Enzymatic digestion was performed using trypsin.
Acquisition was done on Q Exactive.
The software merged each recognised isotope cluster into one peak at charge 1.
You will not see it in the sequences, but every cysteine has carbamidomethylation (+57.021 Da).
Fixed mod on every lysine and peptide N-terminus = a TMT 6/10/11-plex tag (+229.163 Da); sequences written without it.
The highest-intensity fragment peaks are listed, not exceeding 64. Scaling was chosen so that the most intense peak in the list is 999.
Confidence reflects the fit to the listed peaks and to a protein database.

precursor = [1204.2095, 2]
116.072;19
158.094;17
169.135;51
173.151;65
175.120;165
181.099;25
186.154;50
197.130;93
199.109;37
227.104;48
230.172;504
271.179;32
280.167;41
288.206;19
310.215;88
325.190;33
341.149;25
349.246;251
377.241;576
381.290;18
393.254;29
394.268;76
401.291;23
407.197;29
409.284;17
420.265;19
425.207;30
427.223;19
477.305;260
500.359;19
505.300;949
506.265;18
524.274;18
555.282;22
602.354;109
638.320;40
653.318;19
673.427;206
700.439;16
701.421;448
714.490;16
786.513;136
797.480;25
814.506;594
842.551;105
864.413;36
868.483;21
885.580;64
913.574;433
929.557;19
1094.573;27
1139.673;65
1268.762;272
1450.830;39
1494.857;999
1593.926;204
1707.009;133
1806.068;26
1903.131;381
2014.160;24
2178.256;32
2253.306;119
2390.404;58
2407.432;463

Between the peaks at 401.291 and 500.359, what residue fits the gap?
Here the gap is 99.068, a match for valine (V) with its residue mass of 99.068.

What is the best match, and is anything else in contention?
FQPVLVPEPTVEQTIVILR
Conf.: high

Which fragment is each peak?
175.120 y1 | 288.206 y2 | 401.291 y3 | 500.359 y4 | 714.490 y6 | 842.551 y7 | 1268.762 y11 | 1494.857 y13 | 1593.926 y14 | 1707.009 y15 | 1806.068 y16 | 1903.131 y17 | 377.241 b1 | 505.300 b2 | 602.354 b3 | 701.421 b4 | 814.506 b5 | 913.574 b6 | 1139.673 b8 | 158.094 y1-NH3 | 271.179 y2-NH3 | 2014.160 y18-NH3 | 797.480 b5-NH3 | 349.246 a1 | 477.305 a2 | 673.427 a4 | 786.513 a5 | 885.580 a6 | 2407.432 precursor | 169.135 int. PV-CO | 181.099 int. PT-H2O | 197.130 int. PV | 199.109 int. PT | 227.104 int. PE | 310.215 int. PVL | 325.190 int. QPV | 409.284 int. PVLV | 425.207 int. PEPT | 427.223 int. EPTV | 524.274 int. PEPTV | 555.282 int. PTVEQ | 653.318 int. PEPTVE | 230.172 cleaved tag

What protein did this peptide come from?
ATP-dependent Clp protease ATP-binding subunit (clpC2, Q0K1F3), residues 421 to 439.

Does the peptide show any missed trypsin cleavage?
Missed cleavages: none.

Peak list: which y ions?
y1, y2, y3, y4, y6, y7, y11, y13, y14, y15, y16 and y17.

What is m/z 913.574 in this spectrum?
The ion b6 accounts for m/z 913.574: the first 6 residues (FQPVLV), charge 1+.